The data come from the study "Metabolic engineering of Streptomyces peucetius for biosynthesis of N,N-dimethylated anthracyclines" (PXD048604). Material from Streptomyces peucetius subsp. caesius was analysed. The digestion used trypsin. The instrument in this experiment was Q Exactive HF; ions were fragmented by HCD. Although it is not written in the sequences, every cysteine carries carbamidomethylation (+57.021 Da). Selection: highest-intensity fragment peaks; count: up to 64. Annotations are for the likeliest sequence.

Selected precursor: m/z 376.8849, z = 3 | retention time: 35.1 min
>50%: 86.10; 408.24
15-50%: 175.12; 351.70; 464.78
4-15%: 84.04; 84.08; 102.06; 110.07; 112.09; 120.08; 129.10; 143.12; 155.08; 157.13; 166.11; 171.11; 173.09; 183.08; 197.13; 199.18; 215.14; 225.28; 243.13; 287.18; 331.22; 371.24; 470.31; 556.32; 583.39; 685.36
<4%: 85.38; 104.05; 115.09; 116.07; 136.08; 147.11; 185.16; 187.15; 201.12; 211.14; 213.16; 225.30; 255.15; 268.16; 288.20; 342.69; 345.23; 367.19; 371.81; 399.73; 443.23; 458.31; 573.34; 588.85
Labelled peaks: y1 175.12, y2 331.22, y2 2+ 166.11, y4 2+ 287.18, y5 2+ 351.70, y6 2+ 408.24, y7 2+ 464.78, y4-NH3 556.32, y5-NH3 685.36, y5-H2O 2+ 342.69, y6-NH3 2+ 399.73, b2-H2O 183.08, a1 102.06, a2 173.09, internal-LE-CO 215.14, internal-LE 243.13, immonium E-H2O 84.04, immonium L/I 86.10, immonium R-NH3 112.09
Leading candidate: EAILELERR (0.99)
PTMs: none
Calculated monoisotopic mass: 1127.6299 Da
Mass error: +2.7 ppm
Share of listed intensity explained: 65%
Bond coverage: 6 of 8
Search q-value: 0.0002
Protein: SPFH domain-containing protein (OGH68_19890, A0ABY6I940)
Protein positions: 235-243
Organism: Streptomyces peucetius
Residues whose order the peaks leave open: E1-A2, L6-E7